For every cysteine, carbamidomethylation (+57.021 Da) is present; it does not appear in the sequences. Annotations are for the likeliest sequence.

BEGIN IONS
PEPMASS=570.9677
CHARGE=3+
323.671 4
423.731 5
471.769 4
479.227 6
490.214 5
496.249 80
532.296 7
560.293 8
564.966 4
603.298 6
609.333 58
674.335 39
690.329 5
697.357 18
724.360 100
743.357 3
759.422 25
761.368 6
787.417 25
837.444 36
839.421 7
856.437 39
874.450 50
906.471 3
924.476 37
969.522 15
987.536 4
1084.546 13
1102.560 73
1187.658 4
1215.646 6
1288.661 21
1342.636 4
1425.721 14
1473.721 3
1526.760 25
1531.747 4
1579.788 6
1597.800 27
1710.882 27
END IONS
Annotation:
| m/z | ion |
|---|---|
| 479.227 | y4-NH3 |
| 490.214 | int THHN |
| 496.249 | y4 |
| 532.296 | a5 |
| 560.293 | b5 |
| 564.966 | parent-H2O 3+ |
| 609.333 | y5 |
| 674.335 | b6 |
| 724.360 | y6 |
| 759.422 | a7 |
| 787.417 | b7 |
| 837.444 | y7 |
| 856.437 | b8-H2O |
| 874.450 | b8 |
| 906.471 | y8-H2O |
| 924.476 | y8 |
| 969.522 | b9-H2O |
| 987.536 | b9 |
| 1084.546 | b10-H2O |
| 1102.560 | b10 |
| 1215.646 | b11 |
| 1288.661 | y11 |
| 1425.721 | y12 |
| 1526.760 | y13 |
| 1579.788 | y14-H2O |
| 1597.800 | y14 |
| 1710.882 | parent |
Ranked matches: {"LATHHNLSLDIFSSR": "firm"}
Modified residues: none
Theoretical neutral mass: 1709.8849 Da
Explained intensity: 91%
Bond coverage: 11 of 14
Measured neutral mass: 1709.881 Da
Termini: one end was not made by the enzyme
Residues the ladder does not order: F12-R15

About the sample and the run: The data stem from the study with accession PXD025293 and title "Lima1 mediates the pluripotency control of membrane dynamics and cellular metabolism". The sample material stems from Mus musculus. Experimental condition: treatment: proximity-dependent biotinylation of Lima1 interactors; extract: anti-biotin antibody enrichment of biotinylated peptides. Proteolysis: trypsin. Acquisition was done on timsTOF Pro. These are deconvoluted peaks, so an ion of higher charge, the precursor included, can appear at its 1+ m/z.